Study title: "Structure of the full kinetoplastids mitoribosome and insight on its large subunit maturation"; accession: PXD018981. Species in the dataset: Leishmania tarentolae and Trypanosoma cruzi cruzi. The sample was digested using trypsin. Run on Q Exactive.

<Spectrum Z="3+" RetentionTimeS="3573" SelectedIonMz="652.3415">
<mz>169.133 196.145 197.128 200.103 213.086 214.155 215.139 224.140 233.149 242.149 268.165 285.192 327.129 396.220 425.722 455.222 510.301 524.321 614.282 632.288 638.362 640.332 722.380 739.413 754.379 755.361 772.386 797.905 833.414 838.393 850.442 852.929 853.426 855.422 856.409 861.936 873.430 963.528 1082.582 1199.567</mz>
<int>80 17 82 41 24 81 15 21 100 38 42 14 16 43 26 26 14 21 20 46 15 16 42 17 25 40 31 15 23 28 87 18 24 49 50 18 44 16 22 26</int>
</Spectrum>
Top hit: QIKGTEDTPDNKPVAQIT - 90%
Chemical formula: C83H139N23O31 | Calculated monoisotopic mass: 1954.0007 Da | Precursor mass error: +1.0 ppm | Intensity explained: 71% | Backbone bonds with an ion: 5 of 17 | Source protein: Large ribosomal subunit protein uL23m (LtaPh_2509400, A0A640KI00) | Measured neutral mass: 1954.003 Da
Assigned peaks: y2 (233.149), int. PV (197.128), a2 (214.155), int. PV-CO (169.133), b8-NH3 (856.409), b8-H2O (855.422), b8 (873.430), int. PVAQ (396.220), int. PVA (268.165), int. AQ (200.103), b7-NH3 (755.361), b2 (242.149), b7 (772.386), int. PDNK (455.222), b7-H2O (754.379), b16-NH3²⁺ (853.426), int. PD (213.086), y10 (1082.582), b2-H2O (224.140), b16²⁺ (861.936), b16-H2O²⁺ (852.929), int. PDN (327.129), b6-NH3 (640.332), b15²⁺ (797.905), y2-H2O (215.139), b5-H2O (510.301)